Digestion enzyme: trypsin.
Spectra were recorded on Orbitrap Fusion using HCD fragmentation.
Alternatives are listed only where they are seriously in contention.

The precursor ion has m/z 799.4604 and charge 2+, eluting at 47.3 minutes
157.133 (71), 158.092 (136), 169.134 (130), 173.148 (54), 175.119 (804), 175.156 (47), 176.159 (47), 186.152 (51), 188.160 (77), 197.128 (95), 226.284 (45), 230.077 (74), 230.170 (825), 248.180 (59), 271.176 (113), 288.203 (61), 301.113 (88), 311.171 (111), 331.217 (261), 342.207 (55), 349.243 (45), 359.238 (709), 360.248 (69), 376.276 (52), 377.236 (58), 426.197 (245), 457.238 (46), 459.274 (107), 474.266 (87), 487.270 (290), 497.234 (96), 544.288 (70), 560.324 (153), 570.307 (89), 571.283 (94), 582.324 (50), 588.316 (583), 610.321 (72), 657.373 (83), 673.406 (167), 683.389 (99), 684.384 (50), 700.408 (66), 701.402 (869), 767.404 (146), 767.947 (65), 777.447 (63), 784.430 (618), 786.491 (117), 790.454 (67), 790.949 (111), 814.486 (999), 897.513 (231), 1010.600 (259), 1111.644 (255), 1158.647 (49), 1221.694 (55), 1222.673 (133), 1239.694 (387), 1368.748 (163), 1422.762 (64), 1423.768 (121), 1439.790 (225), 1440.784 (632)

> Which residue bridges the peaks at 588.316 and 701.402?
Spacing 113.086 -> leucine or isoleucine (L/I), residue mass 113.084.

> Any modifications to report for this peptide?
Yes. On the peptide: a TMT 6/10/11-plex tag on the N-terminus.

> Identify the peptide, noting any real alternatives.
[+229.1629]-EQTLLPVNDALR
Estimated confidence: almost certain
Lower-ranked matches: -

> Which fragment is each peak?
y1 +R 175.119
y2 +L 288.203
y3 +A 359.238
y4 +D 474.266
y7 +PVN 784.430
y8 +L 897.513
y10 +TL 1111.644
b2 +[+229.1629]-EQ 487.270
b3 +T 588.316
b4 +L 701.402
b5 +L 814.486
b7 +PV 1010.600
y1-NH3 158.092
y2-NH3 271.176
y4-NH3 457.238
y7-NH3 767.404
y11-H2O 1221.694
b3-H2O 570.307
b4-H2O 683.389
a1 331.217
a2 459.274
a3 560.324
a4 673.406
a5 786.491
precursor-H2O(2+) 790.454
precursor-NH3(2+) 790.949
internal-PV-CO 169.134
internal-PV 197.128
internal-ND 230.077
internal-NDA 301.113
internal-PVN 311.171
internal-PVND 426.197
internal-PVNDA 497.234
internal-PVNDAL 610.321
cleaved tag 230.170

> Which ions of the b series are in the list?
b2, b3, b4, b5 and b7.